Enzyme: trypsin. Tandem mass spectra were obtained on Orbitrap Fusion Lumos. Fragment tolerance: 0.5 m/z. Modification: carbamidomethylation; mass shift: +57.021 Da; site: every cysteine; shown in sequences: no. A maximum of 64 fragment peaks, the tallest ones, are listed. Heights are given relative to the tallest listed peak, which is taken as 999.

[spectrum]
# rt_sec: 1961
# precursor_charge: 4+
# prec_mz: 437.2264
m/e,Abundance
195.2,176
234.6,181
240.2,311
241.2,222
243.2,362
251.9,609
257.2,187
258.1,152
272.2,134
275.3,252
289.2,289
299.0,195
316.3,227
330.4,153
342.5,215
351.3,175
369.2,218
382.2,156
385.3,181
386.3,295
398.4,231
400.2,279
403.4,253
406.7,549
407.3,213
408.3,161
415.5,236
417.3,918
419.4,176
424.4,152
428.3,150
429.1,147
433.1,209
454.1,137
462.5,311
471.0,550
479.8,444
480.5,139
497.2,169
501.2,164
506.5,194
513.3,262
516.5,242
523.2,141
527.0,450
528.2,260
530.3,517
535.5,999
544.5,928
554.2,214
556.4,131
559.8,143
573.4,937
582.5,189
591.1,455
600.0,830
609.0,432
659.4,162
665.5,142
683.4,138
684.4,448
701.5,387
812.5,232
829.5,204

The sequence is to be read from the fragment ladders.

In neutral form, the 4+ precursor at m/z 437.2264 has a mass of 1744.876 Da.

Reading from the C-terminal end, the y series starts at water plus a proton (19.018):
y2 275.3: +256.3 = maybe K/Q + K/Q
y3 403.4: +128.1 = K/Q
y4 516.5: +113.1 = L/I
y5 573.4: +56.9 = G
y6 701.5: +128.1 = K/Q
y7 829.5: +128.0 = K/Q
Last y ion to MH+: 916.4 = an open gap

From the N-terminus, the b series, with one proton (1.007) as its origin:
b2 289.2: +288.2 = a gap that may be C(+57.02) + K/Q (this step gives no order)
b3 417.3: +128.1 = K/Q
b4 530.3: +113.0 = L/I
b5 659.4: +129.1 = E

Given the precursor mass, the b ion at 659.4 and the y ion at 829.5 break bonds that are 258.0 apart: maybe E + E

Sequence with mass gaps: [gap 288.2](K/Q)LE[gap 258.0](K/Q)(K/Q)GL(K/Q)[gap 256.3]. Each L may be isoleucine.

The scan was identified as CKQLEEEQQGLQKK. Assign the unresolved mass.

288.2: C[Carbamidomethyl]K, 288.126 by calculation
258.0: EE, 258.085 by calculation
256.3: KK, 256.190 by calculation
The peptide's calculated mass is 1744.878 Da.

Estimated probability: 0.99
Peak annotations:
275.3 → y2
403.4 → y3
516.5 → y4
573.4 → y5
701.5 → y6
829.5 → y7
415.5 → y7^2+
479.8 → y8^2+
544.5 → y9^2+
609.0 → y10^2+
665.5 → y11^2+
289.2 → b2
417.3 → b3
530.3 → b4
659.4 → b5
330.4 → b5^2+
523.2 → b8^2+
385.3 → y3-18
386.3 → y3-17
556.4 → y5-17
272.2 → b2-17
400.2 → b3-17
513.3 → b4-17